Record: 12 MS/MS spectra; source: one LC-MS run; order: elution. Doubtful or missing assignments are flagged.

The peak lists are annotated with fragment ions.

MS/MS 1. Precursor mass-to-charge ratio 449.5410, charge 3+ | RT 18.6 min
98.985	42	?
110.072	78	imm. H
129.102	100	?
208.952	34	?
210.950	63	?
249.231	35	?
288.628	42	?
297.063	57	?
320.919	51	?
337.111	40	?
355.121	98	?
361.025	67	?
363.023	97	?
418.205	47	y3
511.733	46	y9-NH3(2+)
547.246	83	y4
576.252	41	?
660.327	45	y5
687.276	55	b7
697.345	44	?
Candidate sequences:
1) SGYHGGQIEREN: high, 90%
Mass error: +0.1 ppm
Matched intensity: 30%
Organism: Bacillus atrophaeus

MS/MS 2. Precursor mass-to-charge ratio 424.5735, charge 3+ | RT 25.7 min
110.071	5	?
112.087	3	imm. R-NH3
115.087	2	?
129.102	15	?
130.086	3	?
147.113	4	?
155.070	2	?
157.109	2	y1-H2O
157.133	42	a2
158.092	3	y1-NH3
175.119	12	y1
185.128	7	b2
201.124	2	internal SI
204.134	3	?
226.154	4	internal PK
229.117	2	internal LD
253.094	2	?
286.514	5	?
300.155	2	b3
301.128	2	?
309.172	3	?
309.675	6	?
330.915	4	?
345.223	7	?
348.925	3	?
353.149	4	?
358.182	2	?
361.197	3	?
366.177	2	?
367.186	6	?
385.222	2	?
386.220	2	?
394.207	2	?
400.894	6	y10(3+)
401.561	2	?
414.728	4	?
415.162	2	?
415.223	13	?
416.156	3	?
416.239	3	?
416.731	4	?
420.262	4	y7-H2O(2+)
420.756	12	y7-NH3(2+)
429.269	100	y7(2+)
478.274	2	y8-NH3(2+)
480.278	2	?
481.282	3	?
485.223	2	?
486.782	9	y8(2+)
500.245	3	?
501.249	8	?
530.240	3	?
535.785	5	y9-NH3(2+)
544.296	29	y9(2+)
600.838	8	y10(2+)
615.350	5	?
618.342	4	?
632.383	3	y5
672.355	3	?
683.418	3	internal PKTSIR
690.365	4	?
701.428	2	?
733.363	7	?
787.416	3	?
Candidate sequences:
1) ALDDPKTSIRR: very high, 99%
Mass error: -0.5 ppm
Matched intensity: 61%
Organism: Bacillus atrophaeus

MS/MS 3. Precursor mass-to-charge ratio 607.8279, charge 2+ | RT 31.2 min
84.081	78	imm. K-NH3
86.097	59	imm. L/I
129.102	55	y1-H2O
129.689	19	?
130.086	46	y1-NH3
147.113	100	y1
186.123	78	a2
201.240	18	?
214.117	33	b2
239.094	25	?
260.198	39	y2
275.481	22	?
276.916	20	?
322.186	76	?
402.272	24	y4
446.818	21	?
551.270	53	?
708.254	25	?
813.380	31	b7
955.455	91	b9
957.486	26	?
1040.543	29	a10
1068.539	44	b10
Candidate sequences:
1) NVNVDRDAAIK: high, 90%
Mass error: -0.2 ppm
Matched intensity: 70%
Organism: Bacillus atrophaeus

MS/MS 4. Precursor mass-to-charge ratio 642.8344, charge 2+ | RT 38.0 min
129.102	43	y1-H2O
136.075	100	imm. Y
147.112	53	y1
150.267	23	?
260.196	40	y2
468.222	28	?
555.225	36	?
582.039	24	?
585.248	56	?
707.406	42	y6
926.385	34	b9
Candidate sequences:
1) GGYDGKGQYVIK: high, 90%
Mass error: +2.5 ppm
Matched intensity: 65%
Organism: Bacillus atrophaeus

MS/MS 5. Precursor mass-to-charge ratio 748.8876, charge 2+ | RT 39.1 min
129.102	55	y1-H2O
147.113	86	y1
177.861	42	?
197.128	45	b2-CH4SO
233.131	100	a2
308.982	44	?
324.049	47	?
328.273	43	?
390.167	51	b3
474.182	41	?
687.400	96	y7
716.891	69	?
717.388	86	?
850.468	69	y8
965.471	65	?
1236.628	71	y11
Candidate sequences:
1) M[Oxidation]IEEKYPATTAVK: high, 90%
Mass error: +0.9 ppm
Matched intensity: 57%
Organism: Bacillus atrophaeus

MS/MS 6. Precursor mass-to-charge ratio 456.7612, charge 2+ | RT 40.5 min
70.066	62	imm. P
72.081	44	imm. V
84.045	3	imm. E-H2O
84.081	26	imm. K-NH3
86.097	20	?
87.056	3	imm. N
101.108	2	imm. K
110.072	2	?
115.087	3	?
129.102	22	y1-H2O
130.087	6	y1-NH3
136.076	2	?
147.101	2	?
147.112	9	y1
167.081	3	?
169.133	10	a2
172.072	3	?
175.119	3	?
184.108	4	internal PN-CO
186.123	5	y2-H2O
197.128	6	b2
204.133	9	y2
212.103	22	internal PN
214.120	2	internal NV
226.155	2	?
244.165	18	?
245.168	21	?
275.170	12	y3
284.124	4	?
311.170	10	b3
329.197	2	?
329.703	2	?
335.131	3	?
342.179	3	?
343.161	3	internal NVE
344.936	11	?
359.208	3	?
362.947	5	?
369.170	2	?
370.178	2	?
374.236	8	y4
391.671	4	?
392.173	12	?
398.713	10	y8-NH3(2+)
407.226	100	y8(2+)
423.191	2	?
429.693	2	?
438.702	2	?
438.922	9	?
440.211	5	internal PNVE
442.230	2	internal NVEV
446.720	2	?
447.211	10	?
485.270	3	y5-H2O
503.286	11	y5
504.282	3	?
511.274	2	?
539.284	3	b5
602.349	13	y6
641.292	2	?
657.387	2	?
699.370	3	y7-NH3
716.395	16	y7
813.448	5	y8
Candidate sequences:
1) VPNVEVAGK: very high, 99%
Mass error: +0.2 ppm
Matched intensity: 72%
Organism: Bacillus atrophaeus

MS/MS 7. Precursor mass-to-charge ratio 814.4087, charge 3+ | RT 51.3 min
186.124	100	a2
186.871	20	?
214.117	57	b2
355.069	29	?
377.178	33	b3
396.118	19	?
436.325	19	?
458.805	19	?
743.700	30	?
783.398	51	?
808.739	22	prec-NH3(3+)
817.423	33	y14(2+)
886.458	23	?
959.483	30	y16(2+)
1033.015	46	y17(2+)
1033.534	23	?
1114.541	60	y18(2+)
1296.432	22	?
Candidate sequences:
1) NVYFFHKQDNETKEQVSSLK: low, 60%

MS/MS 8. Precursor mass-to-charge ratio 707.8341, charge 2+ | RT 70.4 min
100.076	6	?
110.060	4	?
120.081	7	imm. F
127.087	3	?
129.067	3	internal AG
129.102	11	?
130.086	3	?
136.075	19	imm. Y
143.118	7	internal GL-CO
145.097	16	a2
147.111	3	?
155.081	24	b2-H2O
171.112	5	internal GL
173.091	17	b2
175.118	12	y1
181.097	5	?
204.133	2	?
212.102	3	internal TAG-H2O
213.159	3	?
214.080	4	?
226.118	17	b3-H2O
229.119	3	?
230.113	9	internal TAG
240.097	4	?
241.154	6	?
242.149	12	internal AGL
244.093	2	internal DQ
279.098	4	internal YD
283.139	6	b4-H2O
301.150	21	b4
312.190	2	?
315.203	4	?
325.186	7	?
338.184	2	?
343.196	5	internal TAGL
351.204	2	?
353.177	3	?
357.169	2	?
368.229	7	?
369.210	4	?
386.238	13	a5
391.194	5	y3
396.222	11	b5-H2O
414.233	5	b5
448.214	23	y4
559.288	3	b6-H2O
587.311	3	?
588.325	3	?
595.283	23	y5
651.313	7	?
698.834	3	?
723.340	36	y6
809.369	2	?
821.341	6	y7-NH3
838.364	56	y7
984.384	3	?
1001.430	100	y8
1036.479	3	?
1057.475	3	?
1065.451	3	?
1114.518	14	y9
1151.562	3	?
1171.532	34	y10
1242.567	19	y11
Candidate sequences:
1) ATAGLYDQFGSER: very high, 99%
Mass error: +0.8 ppm
Matched intensity: 81%
Organism: Bacillus atrophaeus

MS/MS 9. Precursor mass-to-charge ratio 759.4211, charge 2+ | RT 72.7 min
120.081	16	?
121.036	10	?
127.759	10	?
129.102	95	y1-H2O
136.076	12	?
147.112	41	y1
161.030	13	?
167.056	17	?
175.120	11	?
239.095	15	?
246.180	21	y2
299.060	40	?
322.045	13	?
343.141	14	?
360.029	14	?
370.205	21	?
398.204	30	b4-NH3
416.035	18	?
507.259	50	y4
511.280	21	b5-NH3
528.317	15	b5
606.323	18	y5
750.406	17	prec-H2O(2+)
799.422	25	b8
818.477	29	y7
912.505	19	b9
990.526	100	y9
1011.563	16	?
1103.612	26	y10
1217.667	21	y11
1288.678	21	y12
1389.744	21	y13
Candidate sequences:
1) KTANIGDVIVC[Carbamidomethyl]TVK: very high, 99%
Mass error: -0.4 ppm
Matched intensity: 70%
Organism: Bacillus atrophaeus

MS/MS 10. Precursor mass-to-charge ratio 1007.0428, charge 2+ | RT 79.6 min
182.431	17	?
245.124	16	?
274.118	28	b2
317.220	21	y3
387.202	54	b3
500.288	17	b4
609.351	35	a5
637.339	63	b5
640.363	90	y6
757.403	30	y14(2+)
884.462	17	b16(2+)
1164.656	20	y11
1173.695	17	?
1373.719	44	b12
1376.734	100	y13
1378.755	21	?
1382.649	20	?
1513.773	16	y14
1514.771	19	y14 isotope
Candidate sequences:
1) SWLLHPDAPKVEPPEAVK: high, 90%
Mass error: -1.0 ppm
Matched intensity: 86%
Organism: Bacillus atrophaeus

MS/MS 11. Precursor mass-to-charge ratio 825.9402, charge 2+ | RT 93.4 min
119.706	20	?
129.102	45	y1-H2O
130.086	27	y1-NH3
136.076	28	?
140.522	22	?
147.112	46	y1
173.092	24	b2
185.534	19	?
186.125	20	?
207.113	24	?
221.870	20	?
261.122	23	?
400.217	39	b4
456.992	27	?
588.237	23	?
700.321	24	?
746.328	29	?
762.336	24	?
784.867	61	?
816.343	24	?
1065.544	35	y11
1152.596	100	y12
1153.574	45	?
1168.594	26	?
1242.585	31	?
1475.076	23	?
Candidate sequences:
1) TALNVSGSMTAGLITSK: high, 90%
Mass error: +0.0 ppm
Matched intensity: 38%
Organism: Bacillus atrophaeus

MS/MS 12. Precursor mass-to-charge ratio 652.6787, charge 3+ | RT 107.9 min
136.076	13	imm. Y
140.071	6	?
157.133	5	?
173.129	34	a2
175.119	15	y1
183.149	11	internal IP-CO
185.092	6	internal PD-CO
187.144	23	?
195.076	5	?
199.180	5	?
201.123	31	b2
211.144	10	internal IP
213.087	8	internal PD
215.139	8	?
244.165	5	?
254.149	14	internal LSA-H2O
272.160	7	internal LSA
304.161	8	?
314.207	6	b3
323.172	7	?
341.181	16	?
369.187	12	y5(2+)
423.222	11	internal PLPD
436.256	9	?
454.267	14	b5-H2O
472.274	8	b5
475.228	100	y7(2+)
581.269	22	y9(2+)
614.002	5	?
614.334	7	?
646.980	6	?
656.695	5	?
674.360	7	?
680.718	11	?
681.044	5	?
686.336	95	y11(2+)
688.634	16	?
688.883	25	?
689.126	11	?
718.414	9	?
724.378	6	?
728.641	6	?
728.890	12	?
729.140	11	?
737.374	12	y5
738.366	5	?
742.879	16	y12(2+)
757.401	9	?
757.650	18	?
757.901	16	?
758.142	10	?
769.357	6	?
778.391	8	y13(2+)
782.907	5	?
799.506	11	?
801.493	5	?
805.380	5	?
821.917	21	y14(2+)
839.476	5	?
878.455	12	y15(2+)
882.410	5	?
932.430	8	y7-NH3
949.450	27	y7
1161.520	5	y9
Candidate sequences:
1) SLLSAIPLPDPDYERNR: very high, 99%
Mass error: +1.5 ppm
Matched intensity: 61%
Organism: Bacillus atrophaeus

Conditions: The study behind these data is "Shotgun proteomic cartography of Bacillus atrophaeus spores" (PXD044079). The sample under study is from Bacillus atrophaeus ATCC 9372. The enzyme used for digestion was trypsin. Acquisition was done on Q Exactive HF.